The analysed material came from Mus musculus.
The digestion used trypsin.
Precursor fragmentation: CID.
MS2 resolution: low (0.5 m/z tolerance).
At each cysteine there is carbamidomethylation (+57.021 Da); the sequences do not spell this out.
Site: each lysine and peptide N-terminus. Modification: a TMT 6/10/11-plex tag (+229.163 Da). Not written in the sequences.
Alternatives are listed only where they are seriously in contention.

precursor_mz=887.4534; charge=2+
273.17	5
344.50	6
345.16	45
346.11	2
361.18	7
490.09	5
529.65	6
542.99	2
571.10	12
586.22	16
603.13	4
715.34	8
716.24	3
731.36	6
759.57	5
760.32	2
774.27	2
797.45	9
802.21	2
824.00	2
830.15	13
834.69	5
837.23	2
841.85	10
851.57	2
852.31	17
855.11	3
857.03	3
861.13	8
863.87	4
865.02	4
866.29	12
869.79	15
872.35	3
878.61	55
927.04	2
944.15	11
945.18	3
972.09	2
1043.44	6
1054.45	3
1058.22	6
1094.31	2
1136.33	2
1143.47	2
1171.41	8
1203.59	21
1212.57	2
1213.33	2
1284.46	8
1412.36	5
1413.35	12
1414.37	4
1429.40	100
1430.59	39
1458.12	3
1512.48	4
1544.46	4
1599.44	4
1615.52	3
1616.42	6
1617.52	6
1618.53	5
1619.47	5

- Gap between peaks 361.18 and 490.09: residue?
  It works out to 128.91, which fits glutamate (E) (residue mass 129.04).

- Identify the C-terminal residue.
  The residue is arginine (R).

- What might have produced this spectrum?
  DPECVNNLLEVSR (99%)

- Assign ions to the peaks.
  {"345.16": "b1", "361.18": "y3", "490.09": "y4", "542.99": "a3", "571.10": "b3", "586.22": "y5-NH3", "603.13": "y5", "715.34": "y12²⁺", "802.21": "a5", "830.15": "b5 or y7", "878.61": "parent-H2O²⁺", "944.15": "b6 or y8", "1043.44": "y9", "1058.22": "b7", "1143.47": "a8", "1171.41": "b8", "1203.59": "y10", "1284.46": "b9", "1413.35": "b10", "1414.37": "b10 13C", "1429.40": "y12", "1430.59": "y12 13C", "1512.48": "b11", "1599.44": "b12"}

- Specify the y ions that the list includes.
  y3, y4, y5, y9, y10 and y12.